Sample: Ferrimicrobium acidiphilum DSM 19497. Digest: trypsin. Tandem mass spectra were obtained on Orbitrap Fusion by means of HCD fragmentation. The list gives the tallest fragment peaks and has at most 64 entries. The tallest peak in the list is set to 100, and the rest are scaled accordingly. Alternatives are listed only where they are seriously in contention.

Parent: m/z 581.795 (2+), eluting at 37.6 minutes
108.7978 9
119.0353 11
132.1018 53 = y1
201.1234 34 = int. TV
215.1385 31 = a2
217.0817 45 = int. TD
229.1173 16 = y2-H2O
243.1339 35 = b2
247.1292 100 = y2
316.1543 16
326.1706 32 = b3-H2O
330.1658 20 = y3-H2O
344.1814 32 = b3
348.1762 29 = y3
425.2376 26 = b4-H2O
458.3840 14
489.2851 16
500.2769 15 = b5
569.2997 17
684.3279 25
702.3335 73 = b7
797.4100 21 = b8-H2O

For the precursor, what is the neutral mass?
Take the m/z, subtract 1.00728, multiply what remains by 2, and you get 1161.575 Da.

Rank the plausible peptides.
LETVGSDITDL, 99%

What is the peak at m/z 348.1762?
m/z 348.1762 represents y3, namely the last 3 residues (TDL), charge 1+.

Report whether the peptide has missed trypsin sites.
There are none.

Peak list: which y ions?
y1, y2 and y3.

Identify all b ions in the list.
b2, b3, b5 and b7.